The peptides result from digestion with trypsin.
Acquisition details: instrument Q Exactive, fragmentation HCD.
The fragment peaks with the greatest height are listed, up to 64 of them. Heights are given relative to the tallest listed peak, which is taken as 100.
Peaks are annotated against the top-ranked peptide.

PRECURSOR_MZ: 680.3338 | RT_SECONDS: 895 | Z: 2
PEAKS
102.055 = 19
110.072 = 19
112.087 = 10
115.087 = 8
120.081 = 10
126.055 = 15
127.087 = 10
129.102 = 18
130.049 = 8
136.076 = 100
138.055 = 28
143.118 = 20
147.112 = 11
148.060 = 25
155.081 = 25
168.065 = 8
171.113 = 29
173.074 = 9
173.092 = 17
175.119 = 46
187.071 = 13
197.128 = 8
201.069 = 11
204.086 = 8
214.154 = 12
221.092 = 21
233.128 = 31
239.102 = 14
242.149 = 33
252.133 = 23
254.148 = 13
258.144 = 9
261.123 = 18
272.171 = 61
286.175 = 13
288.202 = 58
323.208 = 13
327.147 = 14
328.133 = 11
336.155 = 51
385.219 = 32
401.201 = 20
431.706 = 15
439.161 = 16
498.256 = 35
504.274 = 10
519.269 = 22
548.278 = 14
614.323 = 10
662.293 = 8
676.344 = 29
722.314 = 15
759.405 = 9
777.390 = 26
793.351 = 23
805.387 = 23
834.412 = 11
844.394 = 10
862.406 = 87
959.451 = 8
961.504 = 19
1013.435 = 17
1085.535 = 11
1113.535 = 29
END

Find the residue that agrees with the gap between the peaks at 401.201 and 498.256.
Gap 97.055: proline (P), residue mass 97.053.

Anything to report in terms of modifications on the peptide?
The answer is no.

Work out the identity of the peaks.
102.06 [imm. E] | 112.09 [imm. R-NH3] | 130.05 [y1-H2O] | 136.08 [imm. Y] | 148.06 [y1] | 252.13 [internal-GPP] | 254.15 [internal-PGV] | 385.22 [b3] | 401.20 [y4] | 431.71 [b7++] | 498.26 [y5] | 548.28 [b4] | 676.34 [b5] | 777.39 [a6] | 805.39 [b6] | 834.41 [a7] | 844.39 [b7-H2O] | 862.41 [b7] | 959.45 [b8] | 1085.54 [a10] | 1113.54 [b10]

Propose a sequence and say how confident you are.
RLDYQEGPPGVE (99%)

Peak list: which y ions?
y1, y4 and y5.

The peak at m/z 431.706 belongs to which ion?
m/z 431.706 is due to b7++, that is, the first 7 residues (RLDYQEG), charge 2+.